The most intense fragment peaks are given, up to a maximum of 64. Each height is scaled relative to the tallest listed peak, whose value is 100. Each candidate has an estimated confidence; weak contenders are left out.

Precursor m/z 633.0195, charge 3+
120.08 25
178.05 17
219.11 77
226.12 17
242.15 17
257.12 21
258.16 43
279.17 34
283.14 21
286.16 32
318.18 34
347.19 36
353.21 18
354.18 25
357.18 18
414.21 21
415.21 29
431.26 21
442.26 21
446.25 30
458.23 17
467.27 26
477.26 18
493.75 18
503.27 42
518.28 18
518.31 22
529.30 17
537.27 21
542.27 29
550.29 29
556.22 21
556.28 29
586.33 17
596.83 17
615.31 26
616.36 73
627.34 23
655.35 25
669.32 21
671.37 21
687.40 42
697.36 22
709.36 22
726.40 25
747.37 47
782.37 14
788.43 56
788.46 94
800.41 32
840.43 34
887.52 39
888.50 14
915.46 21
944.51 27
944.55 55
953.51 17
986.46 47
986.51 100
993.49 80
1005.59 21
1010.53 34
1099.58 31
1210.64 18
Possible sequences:
- VWQQLANLGVTALGVAEK - 0.99
Error: -5.4 ppm
Share of listed intensity explained: 46%
Bond coverage: 14 of 17
Precursor neutral mass: 1896.037 Da
Residues the ladder does not order: V1-W2, A16-K18
Peak labels:
mz,ion
347.19,y3
446.25,y4
503.27,y5
616.36,y6
687.40,y7
788.46,y8
887.52,y9
944.55,y10
529.30,y11(2+)
586.33,y12(2+)
286.16,b2
414.21,b3
542.27,b4
655.35,b5
726.40,b6
840.43,b7
953.51,b8
1010.53,b9
1210.64,b11
709.36,b6-NH3
993.49,b9-NH3
258.16,a2
627.34,p-NH3(3+)
257.12,internal QQ
357.18,internal GVAE
556.28,internal WQQL

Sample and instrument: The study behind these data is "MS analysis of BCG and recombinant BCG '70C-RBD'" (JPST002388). Recorded for this sample: organism: Mycobacterium bovis BCG; medium: Sauton medium; extract: SDS-PAGE gel band, in-gel trypsin digest. Proteins were digested with trypsin. Run on TripleTOF 5600.